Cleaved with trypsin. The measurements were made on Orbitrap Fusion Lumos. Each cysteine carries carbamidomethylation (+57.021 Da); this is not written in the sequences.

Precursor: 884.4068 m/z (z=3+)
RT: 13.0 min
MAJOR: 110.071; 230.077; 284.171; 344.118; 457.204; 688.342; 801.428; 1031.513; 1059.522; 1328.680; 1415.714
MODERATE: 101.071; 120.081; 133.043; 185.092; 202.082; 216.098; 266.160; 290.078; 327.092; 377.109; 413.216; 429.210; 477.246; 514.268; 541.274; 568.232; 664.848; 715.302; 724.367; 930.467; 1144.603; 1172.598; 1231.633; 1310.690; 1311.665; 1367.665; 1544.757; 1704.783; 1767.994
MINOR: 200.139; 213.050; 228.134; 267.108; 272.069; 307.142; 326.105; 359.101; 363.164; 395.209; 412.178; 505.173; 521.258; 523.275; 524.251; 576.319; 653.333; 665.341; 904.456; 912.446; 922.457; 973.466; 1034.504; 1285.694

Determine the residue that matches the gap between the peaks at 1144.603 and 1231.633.
For a gap of 87.030, the match is serine (S), with residue mass 87.032.

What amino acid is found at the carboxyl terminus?
Lysine, K.

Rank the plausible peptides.
NDNLQFSQCESPSLTELFQEHK, probability 99%

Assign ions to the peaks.
284.171 (y2) | 413.216 (y3) | 541.274 (y4) | 688.342 (y5) | 801.428 (y6) | 930.467 (y7) | 1031.513 (y8) | 1144.603 (y9) | 1231.633 (y10) | 1328.680 (y11) | 664.848 (y11^2) | 1415.714 (y12) | 1544.757 (y13) | 1704.783 (y14) | 230.077 (b2) | 344.118 (b3) | 457.204 (b4) | 266.160 (y2-H2O) | 395.209 (y3-H2O) | 524.251 (y4-NH3) | 912.446 (y7-H2O) | 1311.665 (y11-NH3) | 213.050 (b2-NH3) | 326.105 (b3-H2O) | 327.092 (b3-NH3) | 568.232 (b5-NH3) | 715.302 (b6-NH3) | 202.082 (a2) | 429.210 (a4) | 185.092 (int. SP) | 200.139 (int. NL-CO) | 216.098 (int. SQ) | 228.134 (int. NL) | 267.108 (int. EH) | 272.069 (int. CE-H2O) | 290.078 (int. CE) | 359.101 (int. CES-H2O) | 363.164 (int. QFS) | 377.109 (int. CES) | 505.173 (int. SQCE) | 101.071 (Q immonium) | 110.071 (H immonium) | 120.081 (F immonium) | 133.043 (C(cam) immonium)
Likely co-fragmented peptide: ITHSDVAPTHILYAVNASWVGLCK, charge 3, m/z 884.79; its peaks: 307.142 (y2) | 477.246 (y4) | 576.319 (y5) | 922.457 (b9) | 1034.504 (y9) | 1059.522 (b10) | 1172.598 (b11) | 1285.694 (b12)